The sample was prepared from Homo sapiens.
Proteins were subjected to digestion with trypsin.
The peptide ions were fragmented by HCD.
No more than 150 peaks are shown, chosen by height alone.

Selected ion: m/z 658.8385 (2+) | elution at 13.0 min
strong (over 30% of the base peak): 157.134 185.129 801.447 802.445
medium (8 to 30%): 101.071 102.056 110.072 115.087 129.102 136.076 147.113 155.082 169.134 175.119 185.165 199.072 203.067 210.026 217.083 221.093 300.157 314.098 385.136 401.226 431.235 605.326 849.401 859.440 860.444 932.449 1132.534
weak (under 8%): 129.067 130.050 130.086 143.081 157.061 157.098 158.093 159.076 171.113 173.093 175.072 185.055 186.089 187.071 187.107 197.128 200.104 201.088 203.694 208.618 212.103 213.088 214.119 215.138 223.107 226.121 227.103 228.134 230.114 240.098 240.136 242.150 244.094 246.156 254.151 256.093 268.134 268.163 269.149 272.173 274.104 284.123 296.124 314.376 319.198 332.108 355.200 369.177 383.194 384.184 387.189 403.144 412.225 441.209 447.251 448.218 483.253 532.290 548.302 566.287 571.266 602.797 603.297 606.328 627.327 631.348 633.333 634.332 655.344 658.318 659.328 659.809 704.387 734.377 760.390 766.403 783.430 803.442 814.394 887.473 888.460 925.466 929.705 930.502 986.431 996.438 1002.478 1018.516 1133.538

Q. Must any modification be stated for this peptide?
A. Yes. What should be reported: deamidation on N3.

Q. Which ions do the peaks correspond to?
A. y_1 (147.113), y_3 (319.198), y_4 (447.251), y_5 (548.302), y_6 (605.326), y_7 (704.387), y_8 (801.447), y_8²⁺ (401.226), y_9 (930.502), y_11 (1132.534), b_2 (185.129), b_3 (300.157), b_4 (387.189), y_1-H2O (129.102), y_1-NH3 (130.086), y_8-H2O (783.430), b_4-H2O (369.177), a_2 (157.134), internal-PVG (254.151), internal-AN[Deamidated]S-H2O (256.093), internal-AN[Deamidated]S (274.104), internal-N[Deamidated]SE-H2O (314.098), internal-N[Deamidated]SE (332.108), internal-PVGT (355.200), internal-EPVG (383.194), internal-AN[Deamidated]SE (403.144), internal-PVGTQ (483.253), immonium Q (101.071), immonium E (102.056), y_6 isotope (606.328), y_8 isotope (802.445), y_8 2nd isotope (803.442), y_11 isotope (1133.538)

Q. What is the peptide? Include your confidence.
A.
1. LAN[Deamidated]SEPVGTQTAK, 0.99

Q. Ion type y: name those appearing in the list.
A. y1, y3, y4, y5, y6, y7, y8, y9 and y11.

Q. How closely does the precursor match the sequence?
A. The calculated m/z is 658.8383, so the error is +0.4 ppm.

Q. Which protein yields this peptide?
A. Microtubule-actin cross-linking factor 1, isoforms 6/7 (MACF1, O94854), residues 1603 to 1615.

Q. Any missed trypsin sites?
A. No missed cleavages.